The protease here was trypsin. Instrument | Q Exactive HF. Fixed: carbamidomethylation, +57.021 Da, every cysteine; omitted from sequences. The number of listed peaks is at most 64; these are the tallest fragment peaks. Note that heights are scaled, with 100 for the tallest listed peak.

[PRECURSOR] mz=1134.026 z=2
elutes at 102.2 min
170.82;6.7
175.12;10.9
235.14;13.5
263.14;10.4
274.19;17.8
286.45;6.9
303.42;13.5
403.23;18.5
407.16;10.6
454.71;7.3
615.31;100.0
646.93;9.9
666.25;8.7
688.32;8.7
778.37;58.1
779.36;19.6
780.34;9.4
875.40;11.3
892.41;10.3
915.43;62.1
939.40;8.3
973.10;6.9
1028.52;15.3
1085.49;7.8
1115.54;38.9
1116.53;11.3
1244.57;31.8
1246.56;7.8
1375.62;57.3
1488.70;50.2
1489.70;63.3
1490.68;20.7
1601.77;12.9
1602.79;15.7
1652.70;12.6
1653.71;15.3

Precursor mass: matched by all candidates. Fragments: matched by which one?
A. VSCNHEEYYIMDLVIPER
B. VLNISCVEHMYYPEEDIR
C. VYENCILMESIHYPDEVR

The peptide is VYENCILMESIHYPDEVR (C).

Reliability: 99%
Labelled peaks: 175.12: y1, 274.19: y2, 403.23: y3, 615.31: y5, 778.37: y6, 915.43: y7, 1028.52: y8, 1115.54: y9, 1244.57: y10, 1375.62: y11, 688.32: y11(2+), 1488.70: y12, 1601.77: y13, 263.14: b2, 666.25: b5, 892.41: b7, 1489.70: b12, 875.40: b14(2+), 235.14: a2, 407.16: internal YEN